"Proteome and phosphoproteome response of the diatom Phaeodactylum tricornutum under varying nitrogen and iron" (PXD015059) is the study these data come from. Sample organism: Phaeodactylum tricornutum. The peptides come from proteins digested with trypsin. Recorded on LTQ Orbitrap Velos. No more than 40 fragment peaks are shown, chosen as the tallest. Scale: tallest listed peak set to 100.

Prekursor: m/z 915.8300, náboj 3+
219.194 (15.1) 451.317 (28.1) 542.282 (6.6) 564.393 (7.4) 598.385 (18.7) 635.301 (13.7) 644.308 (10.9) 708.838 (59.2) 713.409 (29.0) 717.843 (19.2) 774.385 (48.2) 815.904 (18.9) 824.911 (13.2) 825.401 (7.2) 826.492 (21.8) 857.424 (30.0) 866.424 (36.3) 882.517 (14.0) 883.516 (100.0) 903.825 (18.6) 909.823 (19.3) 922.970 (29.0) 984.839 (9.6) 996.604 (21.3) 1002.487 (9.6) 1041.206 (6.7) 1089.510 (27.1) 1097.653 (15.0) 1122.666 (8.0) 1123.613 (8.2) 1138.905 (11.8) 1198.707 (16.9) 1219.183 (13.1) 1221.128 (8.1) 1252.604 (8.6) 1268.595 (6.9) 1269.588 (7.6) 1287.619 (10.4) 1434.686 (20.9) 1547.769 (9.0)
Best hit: (itraq8)-YANDSFSPTFITTIGIDFK(itraq8) - 99%
Modifications: an iTRAQ 8-plex tag on the N-terminus and an iTRAQ 8-plex tag on K19 | Formula: C114[13C]14H193N27[15N]2O37 | Backbone bonds with an ion: 12 of 18 | Source protein: Ras-related protein Rab-1 (PTTT1_LOCUS31485, A0A8J9SAD2) | Position in protein: 33-51 | Taxon: Phaeodactylum tricornutum | Neutral mass: 2744.468 Da
Fragment assignments: 883.516 -> y(5), 713.409 -> y(3), 451.317 -> y(1), 1089.510 -> b(7), 826.492 -> y(4), 996.604 -> y(6), 1434.686 -> b(10), 909.823 -> precursor-H2O 3+, 598.385 -> y(2), 1198.707 -> y(8), 1097.653 -> y(7), 1287.619 -> b(9), 1002.487 -> b(6), 1547.769 -> b(11), 1269.588 -> b(9)-H2O